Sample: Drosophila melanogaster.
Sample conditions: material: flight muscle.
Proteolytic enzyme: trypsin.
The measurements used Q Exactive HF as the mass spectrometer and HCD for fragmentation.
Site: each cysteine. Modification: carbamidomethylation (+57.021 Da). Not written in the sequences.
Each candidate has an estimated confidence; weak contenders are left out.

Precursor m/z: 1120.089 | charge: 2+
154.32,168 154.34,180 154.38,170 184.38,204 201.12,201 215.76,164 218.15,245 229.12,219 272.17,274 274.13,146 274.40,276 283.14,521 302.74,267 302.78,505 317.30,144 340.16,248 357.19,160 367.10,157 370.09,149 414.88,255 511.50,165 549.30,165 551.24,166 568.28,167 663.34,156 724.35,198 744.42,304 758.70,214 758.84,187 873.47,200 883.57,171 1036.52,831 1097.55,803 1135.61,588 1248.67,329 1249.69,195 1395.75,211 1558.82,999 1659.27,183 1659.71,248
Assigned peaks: y2 +AK 218.15; y7 744.42; y8 +E 873.47; y9 +Y 1036.52; y10 +V 1135.61; y11 +L 1248.67; y12 +F 1395.75; y13 +Y 1558.82; b2 +DL 229.12; b6 568.28; b6-17 551.24; b7-18 663.34; a2 201.12; int(PAN) 283.14; int(PANG) 340.16
Peptide: DLPANGLYFLVYEALQDVAK
Chance of being right: 99%
Modified residues: none
Formula: C105H159N23O31
Monoisotopic mass: 2238.1572 Da
Cleavages seen: 10 of 19
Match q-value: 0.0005
Neutral mass: 2238.163 Da
Order taken from the database: D1-L2, P3-G6, A14-V18, A19-K20